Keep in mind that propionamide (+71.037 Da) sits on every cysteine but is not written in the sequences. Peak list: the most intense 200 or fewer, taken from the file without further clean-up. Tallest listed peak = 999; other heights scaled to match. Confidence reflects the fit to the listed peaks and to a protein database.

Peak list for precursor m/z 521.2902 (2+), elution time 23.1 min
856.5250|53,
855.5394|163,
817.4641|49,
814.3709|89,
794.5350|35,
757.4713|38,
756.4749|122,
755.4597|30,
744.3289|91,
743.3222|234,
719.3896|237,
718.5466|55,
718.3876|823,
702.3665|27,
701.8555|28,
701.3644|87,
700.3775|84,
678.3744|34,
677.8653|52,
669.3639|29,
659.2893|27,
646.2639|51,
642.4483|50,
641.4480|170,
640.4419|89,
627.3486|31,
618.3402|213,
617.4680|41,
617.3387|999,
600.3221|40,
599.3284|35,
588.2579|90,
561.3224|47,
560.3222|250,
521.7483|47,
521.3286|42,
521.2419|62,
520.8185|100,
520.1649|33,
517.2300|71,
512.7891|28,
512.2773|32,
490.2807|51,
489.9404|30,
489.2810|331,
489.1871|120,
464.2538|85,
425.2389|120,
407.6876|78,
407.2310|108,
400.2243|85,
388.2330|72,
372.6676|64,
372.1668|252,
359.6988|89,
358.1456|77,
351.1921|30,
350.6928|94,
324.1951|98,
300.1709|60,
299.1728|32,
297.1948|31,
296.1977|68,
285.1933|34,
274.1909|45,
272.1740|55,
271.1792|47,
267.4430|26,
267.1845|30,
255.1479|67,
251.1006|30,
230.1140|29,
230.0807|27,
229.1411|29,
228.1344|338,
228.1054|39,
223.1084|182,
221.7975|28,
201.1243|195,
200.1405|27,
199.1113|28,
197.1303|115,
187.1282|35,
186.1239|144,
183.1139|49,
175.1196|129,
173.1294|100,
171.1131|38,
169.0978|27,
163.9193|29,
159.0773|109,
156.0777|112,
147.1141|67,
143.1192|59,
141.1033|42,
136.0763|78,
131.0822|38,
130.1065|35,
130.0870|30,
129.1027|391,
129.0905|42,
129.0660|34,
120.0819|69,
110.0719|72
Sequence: [Gln->pyro-Glu]-QIVTGATNVR (99%)
PTMs: cyclisation to pyroglutamate on the N-terminus
Elemental formula: C44H76N14O15
Calculated mass: 1040.5615 Da
Share of listed intensity explained: 51%
Cleavages seen: 8 of 9
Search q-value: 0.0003
Precursor neutral mass: 1040.566 Da
Order not fixed by the main ion series: Q1-I2
Ions assigned:
175.12	y(1)
274.19	y(2)
388.23	y(3)
489.28	y(4)
560.32	y(5)
617.34	y(6)
718.39	y(7)
359.70	y(7)^2+
817.46	y(8)
324.20	b(3)
425.24	b(4)
599.33	y(6)-H2O
600.32	y(6)-NH3
300.17	y(6)-H2O^2+
700.38	y(7)-H2O
701.36	y(7)-NH3
350.69	y(7)-H2O^2+
400.22	y(8)-H2O^2+
407.23	b(4)-H2O
464.25	b(5)-H2O
197.13	a(2)
296.20	a(3)
512.28	parent-H2O^2+
129.07	int(GA)
131.08	int(TG-CO)
159.08	int(TG)
173.13	int(VT-CO)
183.11	int(VT-H2O)
201.12	int(VT)
230.11	int(TGA)
351.19	y(7)-H2O^2+ isotope
490.28	y(4) isotope
561.32	y(5) isotope
618.34	y(6) isotope
702.37	y(7)-NH3 isotope
719.39	y(7) isotope

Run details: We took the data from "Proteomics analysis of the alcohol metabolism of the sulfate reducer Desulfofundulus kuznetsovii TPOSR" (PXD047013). Species sampled: Desulfofundulus sp. TPOSR. Protein digestion was performed with trypsin. Acquisition: HCD on Orbitrap Exploris 480.